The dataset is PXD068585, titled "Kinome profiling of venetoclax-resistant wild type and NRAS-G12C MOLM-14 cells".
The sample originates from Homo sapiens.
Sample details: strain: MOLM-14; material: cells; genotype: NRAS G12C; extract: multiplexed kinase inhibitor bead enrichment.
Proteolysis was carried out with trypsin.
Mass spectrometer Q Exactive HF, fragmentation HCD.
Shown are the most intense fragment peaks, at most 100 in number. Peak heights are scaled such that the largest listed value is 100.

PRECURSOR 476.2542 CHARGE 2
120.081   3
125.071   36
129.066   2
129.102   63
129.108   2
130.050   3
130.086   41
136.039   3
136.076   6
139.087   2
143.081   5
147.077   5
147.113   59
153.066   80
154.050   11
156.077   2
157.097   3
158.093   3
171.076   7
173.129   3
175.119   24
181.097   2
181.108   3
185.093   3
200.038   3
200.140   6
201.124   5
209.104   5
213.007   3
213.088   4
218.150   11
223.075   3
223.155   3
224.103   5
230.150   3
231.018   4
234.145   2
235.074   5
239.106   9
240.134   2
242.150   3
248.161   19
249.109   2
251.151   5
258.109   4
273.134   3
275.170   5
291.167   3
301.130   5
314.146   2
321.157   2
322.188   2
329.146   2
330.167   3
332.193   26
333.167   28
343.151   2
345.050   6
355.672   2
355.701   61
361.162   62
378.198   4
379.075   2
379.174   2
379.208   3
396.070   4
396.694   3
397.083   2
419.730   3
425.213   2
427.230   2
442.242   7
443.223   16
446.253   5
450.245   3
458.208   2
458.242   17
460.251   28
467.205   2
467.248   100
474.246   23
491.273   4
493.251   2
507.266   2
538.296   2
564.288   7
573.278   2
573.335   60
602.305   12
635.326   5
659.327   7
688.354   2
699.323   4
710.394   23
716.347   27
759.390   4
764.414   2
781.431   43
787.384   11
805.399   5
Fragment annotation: 147.11 y1+ | 218.15 y2+ | 275.17 y3+ | 332.19 y4+ | 460.25 y5+ | 573.34 y6+ | 710.39 y7+ | 355.70 y7++ | 781.43 y8+ | 419.73 y9++ | 171.08 b2+ | 379.17 b4+ | 805.40 b9+ | 129.10 y1-H2O+ | 130.09 y1-NH3+ | 200.14 y2-H2O+ | 201.12 y2-NH3+ | 443.22 y5-NH3+ | 153.07 b2-H2O+ | 224.10 b3-H2O+ | 361.16 b4-H2O+ | 474.25 b5-H2O+ | 602.31 b6-H2O+ | 659.33 b7-H2O+ | 330.17 b7-H2O++ | 716.35 b8-H2O+ | 787.38 b9-H2O+ | 143.08 a2+ | 467.25 precursor-H2O++ | 129.07 GA internal | 181.11 AH-CO internal | 209.10 AH internal | 223.16 HL-CO internal | 242.15 LQ internal | 251.15 HL internal | 314.15 QGGA internal | 322.19 AHL internal | 379.21 HLQ internal | 450.25 AHLQ internal
ID: [+42.0106]-AGAHLQGGAK
Probability: 0.85
Mods: acetylation on the N-terminus
Chemical formula: C40H66N14O13
Matched intensity: 72%
Protein's organism: Homo sapiens
Observed mass: 950.494 Da